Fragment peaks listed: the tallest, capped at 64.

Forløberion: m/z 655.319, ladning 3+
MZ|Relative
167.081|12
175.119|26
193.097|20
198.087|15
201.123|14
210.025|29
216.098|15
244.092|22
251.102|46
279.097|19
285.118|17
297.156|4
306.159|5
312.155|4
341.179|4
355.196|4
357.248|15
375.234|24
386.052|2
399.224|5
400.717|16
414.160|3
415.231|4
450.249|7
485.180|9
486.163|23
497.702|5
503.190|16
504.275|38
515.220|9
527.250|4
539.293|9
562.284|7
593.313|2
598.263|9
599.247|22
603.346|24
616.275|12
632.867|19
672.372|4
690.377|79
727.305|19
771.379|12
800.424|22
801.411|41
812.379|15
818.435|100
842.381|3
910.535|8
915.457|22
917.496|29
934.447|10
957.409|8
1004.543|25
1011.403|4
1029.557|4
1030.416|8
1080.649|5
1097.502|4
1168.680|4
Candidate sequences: {"QMDQLESQSVQSVETVR": 0.99}
Modifications: none
Intensity explained: 64%
Bonds covered: 10 of 16
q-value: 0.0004
Protein match: Fibrinogen alpha chain isoform X1 (fga, A0A1S3SBW9)
Position in protein: 200-216
Order taken from the database: Q1-Q4, E6-Q8, T15-V16
Labelled peaks:
- y1, 175.119
- int(SQ-H2O), 198.087
- int(TV), 201.123
- int(SQ), 216.098
- int(DQ), 244.092
- y3, 375.234
- y7-H2O^2, 400.717
- y8-H2O^2, 450.249
- b4-H2O, 485.180
- b4-NH3, 486.163
- b4, 503.190
- y4, 504.275
- b5-H2O, 598.263
- b5-NH3, 599.247
- y5, 603.346
- b5, 616.275
- y6-H2O, 672.372
- y6, 690.377
- b6-H2O, 727.305
- y7-H2O, 800.424
- y7-NH3, 801.411
- y7, 818.435
- y8, 917.496
- y9, 1004.543
- b9-NH3, 1030.416

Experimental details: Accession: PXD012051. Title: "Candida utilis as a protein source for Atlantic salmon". Source organism: Salmo salar. The protease here was trypsin. The measurements were made on Q Exactive.